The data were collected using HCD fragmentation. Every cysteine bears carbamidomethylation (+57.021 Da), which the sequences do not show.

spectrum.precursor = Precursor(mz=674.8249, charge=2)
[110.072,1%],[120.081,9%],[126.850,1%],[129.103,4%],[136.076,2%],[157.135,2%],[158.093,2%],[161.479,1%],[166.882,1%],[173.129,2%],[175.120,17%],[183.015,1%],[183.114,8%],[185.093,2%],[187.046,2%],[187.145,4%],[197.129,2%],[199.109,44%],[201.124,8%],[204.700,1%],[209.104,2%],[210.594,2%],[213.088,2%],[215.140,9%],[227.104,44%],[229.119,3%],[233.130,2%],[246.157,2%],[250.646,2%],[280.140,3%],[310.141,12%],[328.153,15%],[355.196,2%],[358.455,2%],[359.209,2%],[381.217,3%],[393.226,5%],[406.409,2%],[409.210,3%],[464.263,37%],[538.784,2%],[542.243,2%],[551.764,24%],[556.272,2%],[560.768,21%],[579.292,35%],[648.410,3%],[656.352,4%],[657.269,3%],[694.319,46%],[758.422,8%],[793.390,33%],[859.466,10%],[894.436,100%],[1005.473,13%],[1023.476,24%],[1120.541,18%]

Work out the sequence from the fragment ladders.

The precursor sits at m/z 674.8249 with charge 2+, so the neutral mass is 1347.635 Da.

The y ladder begins at 19.018 (water plus a proton) and is read from the C-terminus:
y1 175.120: +156.102 = R
y2 246.157: +71.037 = A
y3 393.226: +147.069 = F
y4 464.263: +71.037 = A
y5 579.292: +115.029 = D
y6 694.319: +115.027 = D
y7 793.390: +99.071 = V
y8 894.436: +101.046 = T
y9 1023.476: +129.040 = E
y10 1120.541: +97.065 = P
Going from the last y ion to the whole peptide (MH+): 228.10 = perhaps D + L/I, or E + V, or M + P, or N + N (order unknown)

Partial sequence: [228.10]PETVDDAFAR.

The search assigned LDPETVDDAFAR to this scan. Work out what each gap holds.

LD weighs 228.111, for the gap of 228.10.
Whole peptide: calculated 1347.631 Da, measured 1347.635.

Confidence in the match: 0.99
Annotation:
y8 894.436
y6 694.319
internal PE 227.104
internal PE-CO 199.109
y4 464.263
y5 579.292
y7 793.390
y10-H2O 2+ 551.764
y9 1023.476
y10 2+ 560.768
y10 1120.541
y1 175.120
internal PET 328.153
y9-H2O 1005.473
internal PET-H2O 310.141
immonium F 120.081
a2 201.124
y3 393.226
b2 229.119
y2 246.157
y1-NH3 158.093
internal DP-CO 185.093
internal DP 213.088